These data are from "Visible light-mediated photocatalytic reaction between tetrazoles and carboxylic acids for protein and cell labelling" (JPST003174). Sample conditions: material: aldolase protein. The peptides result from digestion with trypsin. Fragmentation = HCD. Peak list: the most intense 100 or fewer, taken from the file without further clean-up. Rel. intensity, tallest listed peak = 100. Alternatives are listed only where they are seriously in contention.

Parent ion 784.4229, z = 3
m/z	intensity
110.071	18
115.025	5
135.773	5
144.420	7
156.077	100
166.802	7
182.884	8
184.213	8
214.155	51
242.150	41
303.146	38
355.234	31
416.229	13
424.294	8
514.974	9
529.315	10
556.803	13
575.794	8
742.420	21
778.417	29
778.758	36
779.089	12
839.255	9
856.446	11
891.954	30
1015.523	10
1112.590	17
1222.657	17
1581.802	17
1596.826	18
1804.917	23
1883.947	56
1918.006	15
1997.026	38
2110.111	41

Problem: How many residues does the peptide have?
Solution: Residues: 21.

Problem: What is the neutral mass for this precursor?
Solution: With 1.00728 as the proton mass, (m/z − 1.00728) × 3 = 2350.247 Da.

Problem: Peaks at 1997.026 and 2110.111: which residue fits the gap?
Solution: The gap amounts to 113.085; the matching residue is leucine or isoleucine (L/I) at residue mass 113.084.

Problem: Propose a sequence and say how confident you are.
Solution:
1. QLLLTADDRVNPC(cam)IGGVILFH - firm, 99%

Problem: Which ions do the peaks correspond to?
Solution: 156.08 [y1]; 1883.95 [y17]; 214.16 [a2]; 242.15 [b2]; 2110.11 [y19]; 1997.03 [y18]; 303.15 [y2]; 778.76 [precursor-18^3+ M+1]; 355.23 [b3]; 891.95 [y16^2+]; 778.42 [precursor-18^3+]; 1804.92 [b17-18]; 742.42 [y7]; 110.07 [immonium H]; 1596.83 [y14]; 1112.59 [y10]; 1222.66 [b11-17]; 1918.01 [b18-18]; 416.23 [y3]; 556.80 [y10^2+]; 779.09 [precursor-18^3+ M+2]; 529.32 [y4]

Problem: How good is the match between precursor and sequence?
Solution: The calculated value is m/z 784.4229, and the resulting error is +0.1 ppm.

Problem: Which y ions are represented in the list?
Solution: y1, y2, y3, y4, y7, y10, y14, y16, y17, y18 and y19.

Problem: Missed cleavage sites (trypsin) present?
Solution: 1 missed, following R9.